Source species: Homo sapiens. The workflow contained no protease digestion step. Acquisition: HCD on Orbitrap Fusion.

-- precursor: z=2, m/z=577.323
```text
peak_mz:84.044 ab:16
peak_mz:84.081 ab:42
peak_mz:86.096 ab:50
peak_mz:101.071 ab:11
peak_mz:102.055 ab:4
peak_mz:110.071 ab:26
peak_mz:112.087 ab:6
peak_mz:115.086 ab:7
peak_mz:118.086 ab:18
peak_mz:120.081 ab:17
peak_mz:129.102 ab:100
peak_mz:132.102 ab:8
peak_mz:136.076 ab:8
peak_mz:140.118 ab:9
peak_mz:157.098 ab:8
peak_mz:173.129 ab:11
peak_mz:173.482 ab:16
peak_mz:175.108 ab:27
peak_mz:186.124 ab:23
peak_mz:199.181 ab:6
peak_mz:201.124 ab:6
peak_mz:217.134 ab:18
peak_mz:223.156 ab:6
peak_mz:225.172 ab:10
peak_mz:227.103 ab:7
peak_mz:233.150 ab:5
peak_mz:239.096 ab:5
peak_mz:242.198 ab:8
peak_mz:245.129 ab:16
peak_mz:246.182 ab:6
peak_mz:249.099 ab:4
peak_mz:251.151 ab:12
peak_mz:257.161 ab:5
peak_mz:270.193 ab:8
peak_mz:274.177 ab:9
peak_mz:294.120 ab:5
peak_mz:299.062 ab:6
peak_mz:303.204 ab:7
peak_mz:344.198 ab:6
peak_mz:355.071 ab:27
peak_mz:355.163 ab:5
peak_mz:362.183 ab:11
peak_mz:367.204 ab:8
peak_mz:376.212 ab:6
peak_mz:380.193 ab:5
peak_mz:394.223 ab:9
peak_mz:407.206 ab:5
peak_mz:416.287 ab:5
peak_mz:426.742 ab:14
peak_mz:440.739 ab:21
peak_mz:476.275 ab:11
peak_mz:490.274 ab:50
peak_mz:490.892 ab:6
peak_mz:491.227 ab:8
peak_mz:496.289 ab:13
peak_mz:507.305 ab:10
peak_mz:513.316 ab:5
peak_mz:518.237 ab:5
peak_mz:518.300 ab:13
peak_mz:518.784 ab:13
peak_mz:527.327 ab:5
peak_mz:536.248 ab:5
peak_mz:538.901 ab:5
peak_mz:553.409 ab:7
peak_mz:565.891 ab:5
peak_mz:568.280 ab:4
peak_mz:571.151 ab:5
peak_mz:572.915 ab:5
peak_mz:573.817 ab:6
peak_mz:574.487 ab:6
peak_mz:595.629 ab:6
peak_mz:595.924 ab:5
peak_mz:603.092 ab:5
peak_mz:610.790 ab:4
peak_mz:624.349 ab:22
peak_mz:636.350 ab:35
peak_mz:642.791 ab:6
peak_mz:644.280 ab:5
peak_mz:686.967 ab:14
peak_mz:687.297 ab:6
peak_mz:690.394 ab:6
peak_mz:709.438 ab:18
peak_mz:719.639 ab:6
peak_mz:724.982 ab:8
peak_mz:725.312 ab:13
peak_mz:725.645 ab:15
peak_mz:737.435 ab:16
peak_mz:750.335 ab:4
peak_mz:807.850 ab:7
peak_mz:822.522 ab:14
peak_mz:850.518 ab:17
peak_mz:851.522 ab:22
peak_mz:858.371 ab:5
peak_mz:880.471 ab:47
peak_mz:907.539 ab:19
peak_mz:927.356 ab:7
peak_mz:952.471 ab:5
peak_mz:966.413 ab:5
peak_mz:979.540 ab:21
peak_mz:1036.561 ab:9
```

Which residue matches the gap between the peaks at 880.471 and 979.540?
Taking the difference yields 99.069, in agreement with valine (V), residue mass 99.068.

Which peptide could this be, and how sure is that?
KQHLEPFVGV
Estimated confidence: 0.99

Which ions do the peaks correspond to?
y1 118.09, y2 175.11, y3 274.18, y5 518.30, b2 257.16, b3 394.22, b4 507.31, b5 636.35, b6++ 367.20, b7 880.47, b7++ 440.74, b8 979.54, b8++ 490.27, b9 1036.56, b9++ 518.78, y2-H2O 157.10, b3-H2O 376.21, internal PFV 344.20, internal HLE-H2O 362.18, internal HLE 380.19, Imm-E-H2O 84.04, Imm-K-NH3 84.08, Imm-L/I 86.10, Imm-Q 101.07, Imm-E 102.06, Imm-H 110.07, Imm-F 120.08
Further peaks fit a co-eluting peptide: RIPEQILGKV, charge 2, m/z 576.86; its peaks: y2 246.18, b2 270.19, y3 303.20, y4 416.29, b4 496.29, b5 624.35, b6 737.44, b7 850.52, b8 907.54